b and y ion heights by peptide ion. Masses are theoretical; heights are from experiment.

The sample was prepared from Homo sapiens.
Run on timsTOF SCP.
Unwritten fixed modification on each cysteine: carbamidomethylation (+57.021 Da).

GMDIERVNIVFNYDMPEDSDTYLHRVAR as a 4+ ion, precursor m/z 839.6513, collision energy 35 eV
mass: 246.1561; i: 0.37; ion: y2
mass: 304.0962; i: 0.32; ion: b3
mass: 345.2245; i: 0.45; ion: y3
mass: 458.2213; i: 1.00; ion: b8^2
mass: 501.3256; i: 0.38; ion: y4
mass: 508.2934; i: 0.95; ion: y8^2
mass: 514.7633; i: 0.70; ion: b9^2
mass: 546.2228; i: 0.26; ion: b5
mass: 564.2975; i: 0.55; ion: b10^2
mass: 609.3229; i: 0.58; ion: y10^2
mass: 637.8317; i: 0.51; ion: b11^2
mass: 638.3845; i: 0.40; ion: y5
mass: 666.8364; i: 0.27; ion: y11^2
mass: 694.8532; i: 0.44; ion: b12^2
mass: 702.3239; i: 0.30; ion: b6
mass: 731.3577; i: 0.43; ion: y12^2
mass: 776.3848; i: 0.38; ion: b13^2
mass: 779.8840; i: 0.52; ion: y13^2
mass: 801.3923; i: 0.30; ion: b7
mass: 833.8983; i: 0.24; ion: b14^2
mass: 845.4043; i: 0.87; ion: y14^2
mass: 899.4186; i: 0.18; ion: b15^2
mass: 902.9178; i: 0.64; ion: y15^2
mass: 914.5319; i: 0.05; ion: y7
mass: 915.4353; i: 0.95; ion: b8
mass: 984.4495; i: 0.48; ion: y16^2
mass: 1015.5796; i: 0.27; ion: y8
mass: 1028.5193; i: 0.39; ion: b9
mass: 1041.4709; i: 0.62; ion: y17^2
mass: 1115.0051; i: 0.21; ion: y18^2
mass: 1127.5878; i: 0.27; ion: b10
mass: 1130.6066; i: 0.12; ion: y9

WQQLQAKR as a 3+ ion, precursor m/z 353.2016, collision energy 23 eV
mass: 251.6584; i: 1.00; ion: y4^2
mass: 303.2139; i: 0.88; ion: y2
mass: 374.2510; i: 0.74; ion: y3
mass: 436.2591; i: 0.75; ion: y7^2
mass: 443.2037; i: 0.78; ion: b3
mass: 502.3096; i: 0.55; ion: y4
mass: 615.3937; i: 0.37; ion: y5
mass: 743.4523; i: 0.37; ion: y6

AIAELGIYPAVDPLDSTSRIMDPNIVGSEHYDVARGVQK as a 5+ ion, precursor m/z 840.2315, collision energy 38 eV
mass: 256.1656; i: 0.39; ion: b3
mass: 385.2082; i: 1.00; ion: b4
mass: 498.2922; i: 0.23; ion: b5
mass: 555.3137; i: 0.27; ion: b6
mass: 586.8122; i: 0.42; ion: y10^2
mass: 587.3624; i: 0.40; ion: y5
mass: 668.3978; i: 0.27; ion: b7
mass: 694.8495; i: 0.31; ion: y12^2
mass: 723.3602; i: 0.28; ion: y13^2
mass: 757.4679; i: 0.62; ion: y7
mass: 772.8944; i: 0.31; ion: y14^2
mass: 831.4611; i: 0.19; ion: b8
mass: 872.4948; i: 0.10; ion: y8
mass: 934.9843; i: 0.19; ion: y17^2
mass: 1035.5582; i: 0.15; ion: y9